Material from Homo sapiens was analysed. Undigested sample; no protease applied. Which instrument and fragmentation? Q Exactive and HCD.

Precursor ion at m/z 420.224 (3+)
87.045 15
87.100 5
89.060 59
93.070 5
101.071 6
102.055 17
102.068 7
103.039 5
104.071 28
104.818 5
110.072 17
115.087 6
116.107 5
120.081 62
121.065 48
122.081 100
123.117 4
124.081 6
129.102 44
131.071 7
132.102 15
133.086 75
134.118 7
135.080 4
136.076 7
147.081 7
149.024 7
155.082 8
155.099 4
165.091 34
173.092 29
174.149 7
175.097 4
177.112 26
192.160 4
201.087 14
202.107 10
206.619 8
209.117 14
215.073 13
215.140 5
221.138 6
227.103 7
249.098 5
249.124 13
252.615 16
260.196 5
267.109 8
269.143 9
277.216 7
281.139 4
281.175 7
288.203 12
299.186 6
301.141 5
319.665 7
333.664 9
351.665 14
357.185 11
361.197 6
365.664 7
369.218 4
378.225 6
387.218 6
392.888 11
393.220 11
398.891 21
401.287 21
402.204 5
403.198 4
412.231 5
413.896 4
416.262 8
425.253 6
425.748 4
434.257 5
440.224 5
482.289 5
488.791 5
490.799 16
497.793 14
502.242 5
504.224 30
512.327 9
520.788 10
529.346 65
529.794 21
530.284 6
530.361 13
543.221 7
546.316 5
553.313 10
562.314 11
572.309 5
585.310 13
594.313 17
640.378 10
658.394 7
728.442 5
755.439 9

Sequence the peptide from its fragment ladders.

Neutral mass 1257.650 Da (precursor m/z 420.224, 3+).

For the y series, read from the C-terminus and start from water plus a proton (19.018):
y1 132.102: +113.084 = L/I
y2 288.203: +156.101 = R
y3 401.287: +113.084 = L/I
y4 529.346: +128.059 = Q
y5 658.394: +129.048 = E
y6 755.439: +97.045 = P
Gap between the last y ion and the whole peptide (MH+): 503.22 = residues left unassigned

The b series goes from the N-terminus, and its starting value is a proton (1.007):
b2 201.087: +200.080 = a gap consistent with A + E, or C + P
b3 357.185: +156.098 = R
b4 504.224: +147.039 = M(+15.99)

Reading, N- to C-terminus: [gap 200.080]RM(ox)PEQLRL (unresolved stretches are given as masses). Mass does not tell L from I, so L stands for either.

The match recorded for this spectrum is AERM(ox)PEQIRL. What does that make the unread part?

- AE: calculated 200.080, observed 200.080
Whole peptide: calculated 1257.650 Da, measured 1257.650.

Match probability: 0.99
Peak assignments: 101.07 imm. Q, 102.06 imm. E, 132.10 y(1), 173.09 a(2), 201.09 b(2), 252.62 b(4)²⁺, 288.20 y(2), 301.14 b(5)²⁺, 357.19 b(3), 365.66 b(6)²⁺, 369.22 y(6)-H2O²⁺, 378.23 y(6)²⁺, 398.89 precursor-CH4SO³⁺, 401.29 y(3), 440.22 b(4)-CH4SO, 497.79 y(8)-CH4SO²⁺, 504.22 b(4), 520.79 y(8)-H2O²⁺, 529.35 y(4), 529.79 y(8)²⁺, 562.31 y(9)-CH4SO²⁺, 585.31 y(9)-H2O²⁺, 594.31 y(9)²⁺, 640.38 y(5)-H2O, 658.39 y(5), 755.44 y(6)